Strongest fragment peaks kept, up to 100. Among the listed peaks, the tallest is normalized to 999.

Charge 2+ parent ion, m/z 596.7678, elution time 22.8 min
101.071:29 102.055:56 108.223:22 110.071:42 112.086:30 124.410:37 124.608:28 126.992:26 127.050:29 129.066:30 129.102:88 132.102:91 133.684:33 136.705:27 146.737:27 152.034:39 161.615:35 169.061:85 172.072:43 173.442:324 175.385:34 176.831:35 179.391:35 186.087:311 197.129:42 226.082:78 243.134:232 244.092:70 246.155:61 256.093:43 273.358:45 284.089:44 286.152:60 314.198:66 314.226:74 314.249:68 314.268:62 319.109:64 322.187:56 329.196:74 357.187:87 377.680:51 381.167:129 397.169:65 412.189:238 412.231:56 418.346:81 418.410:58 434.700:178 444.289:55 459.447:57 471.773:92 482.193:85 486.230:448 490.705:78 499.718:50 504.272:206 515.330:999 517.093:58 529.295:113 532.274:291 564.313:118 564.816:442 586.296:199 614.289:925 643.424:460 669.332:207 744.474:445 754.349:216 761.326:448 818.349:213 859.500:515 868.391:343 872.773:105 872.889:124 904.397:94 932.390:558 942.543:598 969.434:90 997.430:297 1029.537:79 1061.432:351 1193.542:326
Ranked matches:
1) REAEQM[Oxidation]GNEL	0.99
Formula: C46H77N15O20S | Theoretical neutral mass: 1191.5190 Da | Explained intensity: 37% | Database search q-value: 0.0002 | Source protein: Nuclear mitotic apparatus protein 1 (NUMA1, Q14980) | Protein's organism: Homo sapiens
Interpreted peaks: 132.10 y1, 286.15 b2, 357.19 b3, 486.23 b4, 614.29 b5, 761.33 b6, 381.17 b6++, 818.35 b7, 932.39 b8, 1061.43 b9, 243.13 y2-H2O, 754.35 b7-CH4SO, 868.39 b8-CH4SO, 997.43 b9-CH4SO, 329.20 a3, 586.30 a5, 904.40 a8, 319.11 internal M[Oxidation]GN, 101.07 Imm-Q, 102.06 Imm-E, 112.09 Imm-R-NH3
Likely interfering peptide: GQM[Oxidation]DTKGLVRA [z=2] - 186.09 b2, 246.16 y2, 515.33 y5, 643.42 y6, 744.47 y7, 859.50 y8

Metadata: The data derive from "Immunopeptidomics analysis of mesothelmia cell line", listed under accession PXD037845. The sample analysed here came from Homo sapiens. The peptides under study were measured in the absence of a protease digestion step. MS used: Orbitrap Fusion.